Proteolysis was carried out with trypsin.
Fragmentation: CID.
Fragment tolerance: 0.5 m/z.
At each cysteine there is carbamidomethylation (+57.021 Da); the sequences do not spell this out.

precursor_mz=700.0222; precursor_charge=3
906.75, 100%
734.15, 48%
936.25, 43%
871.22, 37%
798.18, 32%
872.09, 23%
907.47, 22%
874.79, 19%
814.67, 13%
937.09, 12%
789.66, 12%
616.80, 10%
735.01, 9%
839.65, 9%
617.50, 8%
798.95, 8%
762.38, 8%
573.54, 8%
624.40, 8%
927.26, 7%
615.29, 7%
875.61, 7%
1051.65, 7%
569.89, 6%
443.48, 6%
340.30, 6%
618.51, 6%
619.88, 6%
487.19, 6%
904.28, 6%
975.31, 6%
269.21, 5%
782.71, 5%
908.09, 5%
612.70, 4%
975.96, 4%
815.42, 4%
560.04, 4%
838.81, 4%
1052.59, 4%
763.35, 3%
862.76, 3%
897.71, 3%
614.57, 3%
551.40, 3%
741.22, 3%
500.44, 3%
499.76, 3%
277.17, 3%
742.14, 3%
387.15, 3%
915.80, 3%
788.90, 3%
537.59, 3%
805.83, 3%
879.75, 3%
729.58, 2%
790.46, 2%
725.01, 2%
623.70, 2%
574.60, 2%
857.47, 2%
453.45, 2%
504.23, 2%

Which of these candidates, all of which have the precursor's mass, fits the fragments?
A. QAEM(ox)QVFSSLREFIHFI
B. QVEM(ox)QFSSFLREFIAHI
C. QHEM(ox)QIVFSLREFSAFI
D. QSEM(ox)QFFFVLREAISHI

Choice B (QVEM(ox)QFSSFLREFIAHI). Matched b and y ion counts: 4 for A, 15 for B, 2 for C and 5 for D.

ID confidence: almost certain, 99%
Assigned peaks: 906.75 [b15-H2O++]; 734.15 [y12++]; 936.25 [y15++]; 871.22 [y14++ or b14-H2O++]; 798.18 [y13++]; 814.67 [b13-H2O++]; 616.80 [y10++]; 762.38 [b6-NH3+]; 573.54 [y9++]; 615.29 [b5-NH3+]; 487.19 [b4-NH3+]; 269.21 [y2+]; 763.35 [b6-NH3+ isotope]; 499.76 [y8++]; 504.23 [b4+]